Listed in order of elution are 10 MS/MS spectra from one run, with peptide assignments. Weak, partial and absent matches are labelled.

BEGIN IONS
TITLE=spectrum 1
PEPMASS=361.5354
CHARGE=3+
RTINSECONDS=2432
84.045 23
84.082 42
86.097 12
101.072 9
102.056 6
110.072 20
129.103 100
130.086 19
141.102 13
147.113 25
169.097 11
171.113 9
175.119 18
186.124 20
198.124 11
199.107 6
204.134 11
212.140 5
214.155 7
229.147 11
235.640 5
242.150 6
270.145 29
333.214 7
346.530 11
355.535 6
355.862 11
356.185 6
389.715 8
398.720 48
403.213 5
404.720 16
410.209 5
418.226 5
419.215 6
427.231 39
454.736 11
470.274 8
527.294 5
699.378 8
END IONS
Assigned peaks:
* 84.05 = imm(Q-NH3)
* 84.08 = imm(K-NH3)
* 101.07 = imm(Q)
* 110.07 = imm(H)
* 129.10 = y1-H2O
* 130.09 = y1-NH3
* 147.11 = y1
* 235.64 = y4²⁺
* 270.15 = b2-NH3
* 333.21 = y3
* 355.54 = precursor-H2O³⁺
* 355.86 = precursor-NH3³⁺
* 389.72 = y7-H2O²⁺
* 398.72 = y7²⁺
* 410.21 = b7-H2O²⁺
* 419.22 = b7²⁺
* 470.27 = y4
* 699.38 = y6
Proposed sequence: TK(cam)PTQHSVK
Reliability: 0.60
Other contenders: (cam)-TKPTQHSVK 0.15; none of these 0.25
Same sequence; the site is what is uncertain.
Precursor neutral mass: 1081.584 Da

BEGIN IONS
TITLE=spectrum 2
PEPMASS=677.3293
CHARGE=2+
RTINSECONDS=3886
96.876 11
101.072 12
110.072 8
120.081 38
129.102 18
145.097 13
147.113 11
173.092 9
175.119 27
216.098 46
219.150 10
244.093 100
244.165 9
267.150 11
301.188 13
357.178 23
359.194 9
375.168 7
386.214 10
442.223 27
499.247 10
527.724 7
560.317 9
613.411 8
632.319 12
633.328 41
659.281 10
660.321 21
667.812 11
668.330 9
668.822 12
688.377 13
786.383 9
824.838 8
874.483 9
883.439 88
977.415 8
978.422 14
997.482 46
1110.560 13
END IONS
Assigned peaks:
* 101.07 = imm(Q)
* 175.12 = y1
* 216.10 = a2
* 244.09 = b2
* 357.18 = b3
* 386.21 = y4
* 442.22 = y9²⁺
* 499.25 = y10²⁺
* 668.33 = precursor-H2O²⁺
* 668.82 = precursor-NH3²⁺
* 786.38 = y8
* 883.44 = y9
* 997.48 = y10
* 1110.56 = y11
Proposed sequence: (cam)-DAINPGSQQGPGR
Reliability: 0.50
Other contenders: D(cam)AINPGSQQGPGR 0.15; none of these 0.35
Same sequence; the site is what is uncertain.
Precursor neutral mass: 1352.644 Da

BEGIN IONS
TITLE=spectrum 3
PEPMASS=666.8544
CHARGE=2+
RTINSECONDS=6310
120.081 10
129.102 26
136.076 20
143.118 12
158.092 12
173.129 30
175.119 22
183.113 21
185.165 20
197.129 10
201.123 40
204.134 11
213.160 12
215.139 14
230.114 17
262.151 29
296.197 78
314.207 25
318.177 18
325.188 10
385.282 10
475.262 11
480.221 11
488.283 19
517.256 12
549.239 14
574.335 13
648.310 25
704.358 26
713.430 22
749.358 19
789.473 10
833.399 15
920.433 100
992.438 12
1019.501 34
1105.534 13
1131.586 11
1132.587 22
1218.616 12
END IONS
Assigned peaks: no assignments
Proposed sequence: not identified
Precursor neutral mass: 1331.694 Da

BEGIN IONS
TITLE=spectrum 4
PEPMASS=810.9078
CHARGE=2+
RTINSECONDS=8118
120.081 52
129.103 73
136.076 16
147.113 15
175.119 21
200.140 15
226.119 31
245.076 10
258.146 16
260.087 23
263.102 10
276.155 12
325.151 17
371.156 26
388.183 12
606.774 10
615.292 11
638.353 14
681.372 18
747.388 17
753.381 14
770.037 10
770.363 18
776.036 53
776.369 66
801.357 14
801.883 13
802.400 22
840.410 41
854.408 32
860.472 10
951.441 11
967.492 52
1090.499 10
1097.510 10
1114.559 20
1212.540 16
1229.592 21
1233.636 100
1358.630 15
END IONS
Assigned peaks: no assignments
Proposed sequence: no reliable match
Precursor neutral mass: 1619.801 Da

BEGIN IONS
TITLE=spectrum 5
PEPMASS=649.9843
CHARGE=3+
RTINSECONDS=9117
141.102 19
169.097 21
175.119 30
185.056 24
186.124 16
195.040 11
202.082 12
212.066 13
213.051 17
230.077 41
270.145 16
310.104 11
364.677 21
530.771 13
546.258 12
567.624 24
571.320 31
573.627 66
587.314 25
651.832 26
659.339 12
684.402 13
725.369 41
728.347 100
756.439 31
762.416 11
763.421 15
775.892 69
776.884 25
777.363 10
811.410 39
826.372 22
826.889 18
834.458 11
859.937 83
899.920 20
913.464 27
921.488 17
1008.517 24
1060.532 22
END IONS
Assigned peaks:
* 141.10 = internal PA-CO
* 169.10 = internal PA
* 175.12 = y1
* 186.12 = internal GK
* 202.08 = a2
* 212.07 = b2-H2O
* 213.05 = b2-NH3
* 230.08 = b2
* 270.15 = internal PAT
* 310.10 = b3-NH3
* 364.68 = y6²⁺
* 530.77 = y9²⁺
* 546.26 = internal PATFE
* 573.63 = y15³⁺
* 587.31 = y10²⁺
* 651.83 = y11²⁺
* 659.34 = internal PATFEL
* 725.37 = y12²⁺
* 728.35 = y6
* 775.89 = y13²⁺
* 811.41 = y14²⁺
* 859.94 = y15²⁺
* 913.46 = y8
* 1060.53 = y9
Proposed sequence: DNPATFELFGKPGHFDR
Reliability: 0.99
Other contenders: -
Mods: none | Backbone bonds with an ion: 10 of 16 | Precursor neutral mass: 1946.931 Da

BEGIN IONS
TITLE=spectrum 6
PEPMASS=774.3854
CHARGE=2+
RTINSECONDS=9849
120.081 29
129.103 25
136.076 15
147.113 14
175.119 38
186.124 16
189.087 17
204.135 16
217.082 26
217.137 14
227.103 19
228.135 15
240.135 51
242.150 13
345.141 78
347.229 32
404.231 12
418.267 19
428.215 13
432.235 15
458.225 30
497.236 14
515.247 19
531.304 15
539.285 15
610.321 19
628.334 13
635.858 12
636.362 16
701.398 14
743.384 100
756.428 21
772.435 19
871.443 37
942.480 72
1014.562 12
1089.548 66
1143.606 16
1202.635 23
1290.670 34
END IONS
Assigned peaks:
* 120.08 = imm(F)
* 175.12 = y1
* 189.09 = a2
* 217.08 = b2
* 242.15 = internal QL
* 345.14 = b3
* 432.24 = y3
* 458.23 = b4
* 531.30 = y4
* 743.38 = y6
* 871.44 = y7
* 942.48 = y8
* 1089.55 = y9
* 1202.64 = y10
Proposed sequence: SEQLFAQPDVAWR selected as M+1
Reliability: 0.99
Other contenders: -
Mods: none | Backbone bonds with an ion: 9 of 12 | Precursor neutral mass: 1546.756 Da (M+1 peak)

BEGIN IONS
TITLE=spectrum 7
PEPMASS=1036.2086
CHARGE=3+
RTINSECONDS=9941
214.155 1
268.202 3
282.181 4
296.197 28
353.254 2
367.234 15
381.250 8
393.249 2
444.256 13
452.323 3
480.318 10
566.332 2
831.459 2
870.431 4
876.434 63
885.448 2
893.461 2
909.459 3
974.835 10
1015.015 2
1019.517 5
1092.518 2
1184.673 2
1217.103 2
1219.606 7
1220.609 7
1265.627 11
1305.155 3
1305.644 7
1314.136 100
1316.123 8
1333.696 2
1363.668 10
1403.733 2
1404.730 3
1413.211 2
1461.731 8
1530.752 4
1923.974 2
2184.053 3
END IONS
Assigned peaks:
* 282.18 = b3
* 296.20 = internal PVV
* 353.25 = a4
* 381.25 = b4
* 393.25 = internal PVVP
* 444.26 = y4
* 452.32 = a5
* 480.32 = b5
* 974.84 = y27³⁺
* 1015.02 = y18²⁺
* 1217.10 = y22²⁺
* 1265.63 = y23²⁺
* 1314.14 = y24²⁺
* 1333.70 = y12-H2O
* 1363.67 = y25²⁺
* 1413.21 = y26²⁺
* 1461.73 = y27²⁺
Proposed sequence: AIPVVPPSSTEALGW(ox)SFRPSPNLQDAPTR
Reliability: 0.30
Other contenders: none of these 0.70
Precursor neutral mass: 3105.604 Da

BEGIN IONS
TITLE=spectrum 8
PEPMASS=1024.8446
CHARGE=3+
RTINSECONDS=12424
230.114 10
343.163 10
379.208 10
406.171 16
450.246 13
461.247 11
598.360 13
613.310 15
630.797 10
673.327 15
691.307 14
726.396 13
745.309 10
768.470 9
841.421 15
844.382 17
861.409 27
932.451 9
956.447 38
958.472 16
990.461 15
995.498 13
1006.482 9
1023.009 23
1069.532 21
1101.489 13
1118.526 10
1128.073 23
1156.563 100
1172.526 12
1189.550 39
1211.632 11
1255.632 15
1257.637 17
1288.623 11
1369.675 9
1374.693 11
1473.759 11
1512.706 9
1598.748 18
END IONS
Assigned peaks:
* 343.16 = internal DAVG
* 379.21 = y3
* 450.25 = y4
* 598.36 = b6
* 613.31 = y5
* 726.40 = y6
* 841.42 = y7
* 956.45 = y8
* 958.47 = b18²⁺
* 1069.53 = y9
* 1156.56 = y10
* 1211.63 = b12
* 1255.63 = y11
* 1369.68 = y12
* 1374.69 = b13
* 1473.76 = b14
* 1598.75 = y14
Proposed sequence: IKADAVGLQAEDYVNDNVSIDDLYAGFR selected as M+1
Reliability: 0.99
Other contenders: -
Mods: none | Backbone bonds with an ion: 14 of 27 | Precursor neutral mass: 3071.512 Da (M+1 peak)

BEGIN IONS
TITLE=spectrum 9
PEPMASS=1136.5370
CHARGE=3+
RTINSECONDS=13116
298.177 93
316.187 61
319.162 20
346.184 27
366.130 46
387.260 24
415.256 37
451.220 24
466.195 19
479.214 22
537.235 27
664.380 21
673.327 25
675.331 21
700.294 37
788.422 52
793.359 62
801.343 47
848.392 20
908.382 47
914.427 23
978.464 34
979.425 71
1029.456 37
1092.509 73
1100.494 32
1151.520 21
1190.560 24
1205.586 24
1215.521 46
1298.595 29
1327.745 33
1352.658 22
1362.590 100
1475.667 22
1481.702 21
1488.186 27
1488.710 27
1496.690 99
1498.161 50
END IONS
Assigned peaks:
* 298.18 = b3-H2O
* 316.19 = b3
* 346.18 = y3
* 387.26 = a4
* 415.26 = b4
* 793.36 = y8
* 908.38 = y9
* 979.43 = y10
* 1092.51 = y11
* 1205.59 = y12
* 1352.66 = y13
* 1481.70 = y14
* 1488.19 = y31-NH3²⁺
* 1496.69 = y31²⁺
Proposed sequence: TTLVPSTSSGNHGDGTAAGTIEFILADGGAFDGNR selected as M+1
Reliability: 0.50
Other contenders: TTLVPSTSSGN(deam)HGDGTAAGTIEFILADGGAFDGNR 0.25; none of these 0.25
Deamidation and a 13C precursor both add about 1 Da.
Precursor neutral mass: 3406.589 Da (M+1 peak)

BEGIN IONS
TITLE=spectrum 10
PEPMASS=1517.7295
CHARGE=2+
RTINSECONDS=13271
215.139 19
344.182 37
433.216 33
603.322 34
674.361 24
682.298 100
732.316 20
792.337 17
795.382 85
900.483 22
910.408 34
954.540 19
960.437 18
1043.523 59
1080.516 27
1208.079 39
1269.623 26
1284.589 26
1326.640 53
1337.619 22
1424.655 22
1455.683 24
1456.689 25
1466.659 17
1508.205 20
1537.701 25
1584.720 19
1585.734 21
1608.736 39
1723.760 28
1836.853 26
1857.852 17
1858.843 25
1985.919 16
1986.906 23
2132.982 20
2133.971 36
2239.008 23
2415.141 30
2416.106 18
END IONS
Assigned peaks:
* 433.22 = y4
* 603.32 = y6
* 674.36 = y7
* 900.48 = b9
* 1043.52 = y11
* 1208.08 = y23²⁺
* 1269.62 = y13
* 1326.64 = y14
* 1455.68 = y15
* 1456.69 = y15 isotope
* 1508.21 = precursor-H2O²⁺
* 1584.72 = y16
* 1585.73 = y16 isotope
* 1857.85 = y18
* 1858.84 = y18 isotope
* 1986.91 = y19
* 2133.97 = y20
* 2415.14 = y23
Proposed sequence: YGILGDPALFQ(deam)C(cam)LEEGPEPNSAAGLGNSR selected as M+1
Reliability: 0.50
Other contenders: YGILGDPALFQC(cam)LEEGPEPNSAAGLGNSR selected as M+2 0.35
Deamidation and a 13C precursor both add about 1 Da.
Precursor neutral mass: 3033.444 Da (M+1 peak)

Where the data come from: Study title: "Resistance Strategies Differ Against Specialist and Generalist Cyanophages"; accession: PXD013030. Protease: trypsin. Which instrument and fragmentation? Q Exactive and HCD.